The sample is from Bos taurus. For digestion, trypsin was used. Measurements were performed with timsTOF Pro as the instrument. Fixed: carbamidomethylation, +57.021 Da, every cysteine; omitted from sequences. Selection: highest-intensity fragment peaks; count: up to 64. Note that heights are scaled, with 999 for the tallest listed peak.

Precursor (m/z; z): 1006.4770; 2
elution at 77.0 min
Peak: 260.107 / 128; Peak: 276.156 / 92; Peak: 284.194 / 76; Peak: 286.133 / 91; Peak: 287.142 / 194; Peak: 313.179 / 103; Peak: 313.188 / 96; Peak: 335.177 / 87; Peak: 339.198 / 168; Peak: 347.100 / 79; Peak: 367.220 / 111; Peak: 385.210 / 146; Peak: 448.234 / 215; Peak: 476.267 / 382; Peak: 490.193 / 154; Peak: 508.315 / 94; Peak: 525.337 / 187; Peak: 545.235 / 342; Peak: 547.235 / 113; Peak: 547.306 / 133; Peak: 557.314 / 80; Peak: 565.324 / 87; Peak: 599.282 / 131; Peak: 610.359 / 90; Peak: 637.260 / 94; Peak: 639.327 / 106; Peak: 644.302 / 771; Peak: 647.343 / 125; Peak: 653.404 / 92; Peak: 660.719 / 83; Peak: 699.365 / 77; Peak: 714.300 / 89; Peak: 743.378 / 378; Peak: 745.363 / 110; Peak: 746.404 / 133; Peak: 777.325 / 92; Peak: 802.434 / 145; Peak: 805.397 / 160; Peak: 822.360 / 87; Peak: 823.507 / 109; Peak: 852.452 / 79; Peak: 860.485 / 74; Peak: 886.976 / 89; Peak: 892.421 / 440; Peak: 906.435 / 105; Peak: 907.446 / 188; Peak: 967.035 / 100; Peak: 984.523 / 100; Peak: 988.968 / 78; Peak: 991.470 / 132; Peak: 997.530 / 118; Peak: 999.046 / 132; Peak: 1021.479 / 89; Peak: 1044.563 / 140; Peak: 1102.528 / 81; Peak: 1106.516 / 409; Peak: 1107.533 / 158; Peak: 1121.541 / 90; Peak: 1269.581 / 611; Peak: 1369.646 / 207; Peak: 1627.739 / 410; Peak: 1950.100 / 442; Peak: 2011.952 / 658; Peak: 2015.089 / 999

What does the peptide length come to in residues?
The peptide has 18 residues.

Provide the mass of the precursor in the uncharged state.
Computed: 2010.939 Da. Method: (m/z − 1.00728) × 2.

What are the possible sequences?
ADVVCVVYDVSEEATVEK (confident, 99%)

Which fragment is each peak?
{"276.156": "y2", "385.210": "b4", "476.267": "y4", "545.235": "b5", "547.306": "y5", "644.302": "b6", "743.378": "b7", "805.397": "y7", "892.421": "y8", "906.435": "b8", "1021.479": "b9", "1102.528": "b10-H2O", "1106.516": "y10", "1269.581": "y11", "1627.739": "y14", "2011.952": "prec"}

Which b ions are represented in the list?
b4, b5, b6, b7, b8 and b9.